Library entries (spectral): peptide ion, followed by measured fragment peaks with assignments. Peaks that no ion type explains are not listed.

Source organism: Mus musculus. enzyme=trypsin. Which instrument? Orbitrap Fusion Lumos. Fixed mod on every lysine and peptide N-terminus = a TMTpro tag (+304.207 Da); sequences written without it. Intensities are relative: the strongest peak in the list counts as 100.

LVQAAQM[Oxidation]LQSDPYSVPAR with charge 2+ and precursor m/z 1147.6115
(175.119,7.56) <y(1)>
(261.123,2.17) <internal-PY>
(305.214,9.45) <cleaved tag>
(326.182,8.01) <y(3)-NH3>
(330.144,2.48) <internal-PYS-H2O>
(343.209,14.01) <y(3)>
(348.156,2.50) <internal-PYS>
(390.303,13.16) <a(1)>
(418.298,28.42) <b(1)>
(442.278,4.18) <y(4)>
(489.372,2.71) <a(2)>
(517.366,17.00) <b(2)>
(529.308,2.66) <y(5)>
(617.430,2.68) <a(3)>
(645.425,17.27) <b(3)>
(688.467,1.64) <a(4)>
(716.462,12.54) <b(4)>
(772.403,3.44) <y(7)-NH3>
(787.498,9.95) <b(5)>
(789.424,100.00) <y(7)>
(887.563,2.39) <a(6)>
(904.454,1.92) <y(8)>
(915.558,7.40) <b(6)>
(991.478,1.74) <y(9)>
(998.596,2.43) <b(7)-CH4SO>
(1062.602,1.95) <b(7)>
(1119.540,2.82) <y(10)>
(1232.631,2.95) <y(11)>
(1239.741,1.95) <b(9)-CH4SO>
(1315.666,1.63) <y(12)-CH4SO>
(1441.795,4.24) <b(11)-CH4SO>
(1812.911,2.53) <y(17)-CH4SO>
(1813.920,5.25) <y(17)-CH4SO isotope>
Reliability: 99%

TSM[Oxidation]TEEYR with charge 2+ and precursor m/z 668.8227
(112.087,4.40) <imm. R-NH3>
(136.075,17.81) <imm. Y>
(158.092,11.41) <y(1)-NH3>
(175.119,38.04) <y(1)>
(305.214,9.82) <cleaved tag>
(321.155,14.54) <y(2)-NH3>
(338.182,100.00) <y(2)>
(378.266,6.92) <a(1)>
(406.262,16.03) <b(1)>
(465.299,17.42) <a(2)>
(467.225,22.44) <y(3)>
(576.331,6.97) <b(3)-CH4SO>
(596.267,24.78) <y(4)>
(640.328,5.38) <b(3)>
(677.379,7.61) <b(4)-CH4SO>
(680.292,5.05) <y(5)-NH3>
(697.313,8.37) <y(5)>
(780.349,4.89) <y(6)-CH4SO>
(806.420,22.28) <b(5)-CH4SO>
(867.382,12.75) <y(7)-CH4SO>
(870.416,7.39) <b(5)>
(935.463,36.54) <b(6)-CH4SO>
(999.460,15.58) <b(6)>
Reliability: 99%

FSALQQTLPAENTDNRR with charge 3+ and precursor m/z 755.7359
(112.086,6.02) <imm. R-NH3>
(141.102,6.56) <internal-PA-CO>
(169.096,5.62) <internal-PA>
(175.118,42.82) <y(1)>
(212.102,12.79) <internal-QT-H2O>
(230.113,5.21) <internal-QT>
(242.149,9.71) <internal-LQ>
(257.124,9.38) <internal-QQ>
(305.213,11.31) <cleaved tag>
(424.287,4.71) <a(1)>
(428.235,21.91) <y(3)-NH3>
(445.261,68.70) <y(3)>
(452.282,23.17) <b(1)>
(539.314,18.18) <b(2)>
(582.356,8.58) <a(3)>
(592.341,11.22) <b(3)-H2O>
(610.351,100.00) <b(3)>
(628.256,6.29) <internal-PAENTD>
(695.439,8.00) <a(4)>
(723.435,91.70) <b(4)>
(758.356,9.94) <y(6)-NH3>
(775.378,14.53) <y(6)>
(823.496,5.13) <a(5)>
(851.493,51.51) <b(5)>
(887.396,5.33) <y(7)-NH3>
(958.438,7.01) <y(8)-NH3>
(979.552,11.60) <b(6)>
(1055.486,7.00) <y(9)-NH3>
(1062.588,11.99) <b(7)-H2O>
(1072.511,49.46) <y(9)>
(1080.601,10.05) <b(7)>
(1168.578,8.49) <y(10)-NH3>
(1269.621,8.73) <y(11)-NH3>
(1286.643,7.07) <y(11)>
(1397.679,5.67) <y(12)-NH3>
Reliability: 99%

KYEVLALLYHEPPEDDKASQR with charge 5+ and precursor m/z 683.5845
(110.071,35.64) <imm. H>
(136.076,19.45) <imm. Y>
(175.119,7.88) <y(1)>
(239.114,3.57) <internal-HE-CO>
(267.109,8.05) <internal-HE>
(301.130,5.05) <internal-YH>
(305.215,8.35) <cleaved tag>
(430.173,5.45) <internal-YHE>
(504.793,4.00) <y(6) 2+>
(515.317,6.74) <b(3) 2+>
(571.626,4.49) <y(12) 3+>
(984.580,3.86) <b(11) 2+>
(1128.693,10.51) <b(4)>
(1241.776,19.09) <b(5)>
(1312.814,46.13) <b(6)>
(1349.699,23.93) <y(9)>
(1425.896,46.22) <b(7)>
(1446.752,100.00) <y(10)>
(1538.982,31.60) <b(8)>
(1557.785,6.48) <y(11)-H2O>
(1575.793,8.66) <y(11)>
(1702.043,5.74) <b(9)>
(1712.859,6.19) <y(12)>
Reliability: 99%